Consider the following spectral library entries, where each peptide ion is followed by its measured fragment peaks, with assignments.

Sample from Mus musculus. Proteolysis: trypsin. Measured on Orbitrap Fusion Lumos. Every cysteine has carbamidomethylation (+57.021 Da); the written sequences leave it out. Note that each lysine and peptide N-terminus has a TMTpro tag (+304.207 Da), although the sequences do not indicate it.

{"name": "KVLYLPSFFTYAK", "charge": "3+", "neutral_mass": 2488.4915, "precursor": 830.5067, "MZ": [1504.872,1264.700,1226.841,1225.822,1167.671,1112.737,1084.748,1071.714,1070.703,1069.696,1042.709,957.621,956.618,949.672,933.541,929.618,843.980,836.591,794.567,786.469,784.418,764.995,737.524,729.917,705.955,705.459,696.453,693.450,685.423,682.469,620.398,613.416,602.374,599.419,583.393,582.367,581.386,580.369,556.872,542.875,522.359,475.340,474.843,461.349,451.321,420.245,418.798,418.300,404.801,394.128,388.289,369.263,332.160,323.226,314.151,305.216,237.124,230.172,185.093,175.121,167.083,136.076,120.081,110.072], "rel_int": [89,175,104,111,69,273,83,151,145,99,68,226,98,198,182,86,93,158,109,346,106,67,237,83,120,118,78,130,408,69,157,575,73,172,73,192,77,165,1000,301,580,663,71,109,801,94,313,137,133,101,116,193,82,177,133,260,75,469,114,105,94,443,325,484], "annotation": ["","y8","","b5","","b4","a4","","","","","","","b3","y5","","","b2","","y4","","","b1","","b7 2+ 13C","b7 2+","b7-H2O 2+","","y3","","","b5 2+","","","","","","","b4 2+","","y2","b3 2+","","","y1","","b2 2+","","","","","b1 2+","PSF internal","","PSF-H2O internal","whole tag","","","PS internal","","PS-H2O internal","Imm-Y","Imm-F",""]}
Certainty: 99%

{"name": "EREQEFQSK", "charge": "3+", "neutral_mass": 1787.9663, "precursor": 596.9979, "MZ": [1508.754,1507.705,1506.768,1504.744,1480.744,1478.740,1476.748,1466.718,1463.744,1461.711,1460.723,1459.720,1458.724,1449.675,1448.689,1404.710,1403.701,1356.668,1310.652,1251.639,1223.639,1201.582,1200.582,1199.662,1183.574,1182.572,1123.576,1095.575,976.494,959.492,948.514,830.442,821.396,817.434,816.930,814.429,813.474,808.918,808.428,802.423,780.408,743.397,742.891,719.418,702.382,678.842,678.367,666.412,649.392,626.318,612.327,573.336,562.289,538.355,493.265,488.757,474.760,451.320,434.258,383.236,305.217,230.171,120.081,101.072], "rel_int": [149,122,182,212,611,979,626,265,118,284,194,132,105,92,75,186,95,129,87,121,172,246,119,83,88,81,106,105,100,107,76,103,77,1000,463,171,91,317,127,89,164,112,108,108,170,141,86,79,125,196,178,132,104,311,78,120,115,163,125,104,154,270,286,107], "annotation": ["","","","","","","","","","","","","","","","","","","","b7","a7","","","","","","b6","a6","b5","","a5","b4-NH3","","","","","y4","","","","","","","","b3-NH3","","y8 2+","y3","y3-NH3","b7 2+","","b2-NH3","b6 2+","y2","","b5 2+","","y1","b1","","whole tag","","Imm-F","Imm-Q"]}
Certainty: 99%